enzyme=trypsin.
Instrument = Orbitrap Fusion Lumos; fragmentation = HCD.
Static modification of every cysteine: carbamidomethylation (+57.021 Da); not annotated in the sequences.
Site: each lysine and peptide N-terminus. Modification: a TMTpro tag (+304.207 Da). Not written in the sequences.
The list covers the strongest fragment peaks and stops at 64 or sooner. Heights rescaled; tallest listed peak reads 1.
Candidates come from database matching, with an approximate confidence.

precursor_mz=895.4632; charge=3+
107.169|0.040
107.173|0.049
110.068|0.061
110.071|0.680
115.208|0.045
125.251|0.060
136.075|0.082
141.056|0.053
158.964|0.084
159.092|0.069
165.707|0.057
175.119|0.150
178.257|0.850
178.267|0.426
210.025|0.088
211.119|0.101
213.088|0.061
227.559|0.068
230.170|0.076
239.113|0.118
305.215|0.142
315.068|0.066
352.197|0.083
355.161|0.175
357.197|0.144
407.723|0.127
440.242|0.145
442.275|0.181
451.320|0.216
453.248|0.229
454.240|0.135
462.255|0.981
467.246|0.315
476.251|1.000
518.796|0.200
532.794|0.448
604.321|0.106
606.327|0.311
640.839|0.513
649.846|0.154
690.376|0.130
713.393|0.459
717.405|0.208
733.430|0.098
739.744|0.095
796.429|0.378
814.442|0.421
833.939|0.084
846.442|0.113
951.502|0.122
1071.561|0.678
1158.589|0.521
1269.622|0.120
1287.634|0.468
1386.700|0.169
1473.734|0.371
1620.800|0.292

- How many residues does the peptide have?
  Length: 21 residues.

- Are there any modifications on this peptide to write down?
  No, there is none to report.

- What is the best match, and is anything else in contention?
    HGVDTHLFSVESPQELAAWTR [99%]

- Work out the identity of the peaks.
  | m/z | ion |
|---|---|
| 175.119 | y1 |
| 604.321 | y5 |
| 717.405 | y6 |
| 846.442 | y7 |
| 1071.561 | y9 |
| 1158.589 | y10 |
| 1287.634 | y11 |
| 1386.700 | y12 |
| 1473.734 | y13 |
| 1620.800 | y14 |
| 442.275 | b1 |
| 713.393 | b4 |
| 357.197 | b4 2+ |
| 814.442 | b5 |
| 407.723 | b5 2+ |
| 951.502 | b6 |
| 476.251 | b6 2+ |
| 532.794 | b7 2+ |
| 606.327 | b8 2+ |
| 649.846 | b9 2+ |
| 1269.622 | y11-H2O |
| 796.429 | b5-H2O |
| 467.246 | b6-H2O 2+ |
| 640.839 | b9-H2O 2+ |
| 690.376 | b10-H2O 2+ |
| 211.119 | int. TH-CO |
| 239.113 | int. TH |
| 352.197 | int. THL |
| 355.161 | int. PQE |
| 110.071 | imm H |
| 159.092 | imm W |
| 305.215 | intact tag |

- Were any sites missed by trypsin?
  No missed sites.

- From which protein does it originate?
  Alpha-1-syntrophin (Snta1, Q61234), residues 372 to 392.

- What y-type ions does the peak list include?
  y1, y5, y6, y7, y9, y10, y11, y12, y13 and y14.

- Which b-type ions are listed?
  b1, b4, b5, b6, b7, b8 and b9.